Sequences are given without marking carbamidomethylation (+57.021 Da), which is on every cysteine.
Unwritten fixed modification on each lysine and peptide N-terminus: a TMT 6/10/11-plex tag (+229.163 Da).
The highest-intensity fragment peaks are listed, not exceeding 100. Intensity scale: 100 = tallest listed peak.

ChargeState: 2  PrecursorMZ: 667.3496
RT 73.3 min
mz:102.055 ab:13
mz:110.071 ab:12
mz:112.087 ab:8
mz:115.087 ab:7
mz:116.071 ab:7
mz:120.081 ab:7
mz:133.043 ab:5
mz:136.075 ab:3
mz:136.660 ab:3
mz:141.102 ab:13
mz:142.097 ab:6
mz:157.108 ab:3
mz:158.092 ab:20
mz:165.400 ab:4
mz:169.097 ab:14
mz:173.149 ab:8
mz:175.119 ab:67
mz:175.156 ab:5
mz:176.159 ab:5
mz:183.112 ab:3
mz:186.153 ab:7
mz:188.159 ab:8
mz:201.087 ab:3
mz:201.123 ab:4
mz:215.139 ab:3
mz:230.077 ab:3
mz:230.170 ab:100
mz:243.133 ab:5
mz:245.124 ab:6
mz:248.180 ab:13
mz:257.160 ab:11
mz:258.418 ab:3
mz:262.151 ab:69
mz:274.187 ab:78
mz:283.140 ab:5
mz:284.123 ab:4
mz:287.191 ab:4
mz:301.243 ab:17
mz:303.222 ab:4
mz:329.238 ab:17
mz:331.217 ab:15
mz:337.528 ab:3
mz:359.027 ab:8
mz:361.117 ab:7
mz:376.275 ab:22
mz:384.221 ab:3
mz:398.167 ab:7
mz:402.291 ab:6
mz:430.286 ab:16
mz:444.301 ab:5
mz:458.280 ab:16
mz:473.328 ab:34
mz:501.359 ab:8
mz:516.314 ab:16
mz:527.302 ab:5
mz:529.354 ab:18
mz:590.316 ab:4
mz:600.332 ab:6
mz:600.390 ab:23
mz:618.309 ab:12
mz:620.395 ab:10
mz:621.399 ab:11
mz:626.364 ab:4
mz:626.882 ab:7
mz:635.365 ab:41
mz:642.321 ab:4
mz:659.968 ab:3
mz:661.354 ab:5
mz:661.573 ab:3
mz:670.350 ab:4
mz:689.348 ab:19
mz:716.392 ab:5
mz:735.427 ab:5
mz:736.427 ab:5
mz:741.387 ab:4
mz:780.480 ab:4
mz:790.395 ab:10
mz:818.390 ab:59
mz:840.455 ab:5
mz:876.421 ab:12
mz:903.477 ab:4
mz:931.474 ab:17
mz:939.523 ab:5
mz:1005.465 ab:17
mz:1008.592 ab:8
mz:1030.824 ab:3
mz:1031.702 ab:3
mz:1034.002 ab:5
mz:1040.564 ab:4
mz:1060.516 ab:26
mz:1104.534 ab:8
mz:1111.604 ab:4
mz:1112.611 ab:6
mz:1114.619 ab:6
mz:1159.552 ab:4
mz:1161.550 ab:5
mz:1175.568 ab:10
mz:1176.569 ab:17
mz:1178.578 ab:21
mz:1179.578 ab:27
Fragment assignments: immonium E = 102.055, immonium R-NH3 = 112.087, immonium C(cam) = 133.043, y1-H2O = 157.108, y1-NH3 = 158.092, y1 = 175.119, cleaved tag = 230.170, y2-NH3 = 257.160, y2 = 274.187, a1 = 301.243, b1 = 329.238, int. ECA = 361.117, a2 = 430.286, b2 = 458.280, y4 = 516.314, a3 = 590.316, b3 = 618.309, a4 = 661.354, b4 = 689.348, y6 = 716.392, a5 = 790.395, b5 = 818.390, y7 = 876.421, a6 = 903.477, b6 = 931.474, y8 = 1005.465, b7 = 1060.516
Candidate sequences:
1) VECAEIEVR: 99%
Modifications: only the fixed ones
Elemental formula: C53[13C]4H97N14[15N]O19S
Calculated monoisotopic mass: 1332.6910 Da
Neutral mass: 1332.685 Da
Order not fixed by the main ion series: none

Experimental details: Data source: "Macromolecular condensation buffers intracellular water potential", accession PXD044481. Sample species: Mus musculus. Recorded for this sample: material: primary lung fibroblasts; tmt channels: control, hypoosmotic, hyperosmotic, low temperature, high temperature (duplicates) mixed in one run. Cleaved with trypsin. Spectra were recorded on Q Exactive using HCD fragmentation.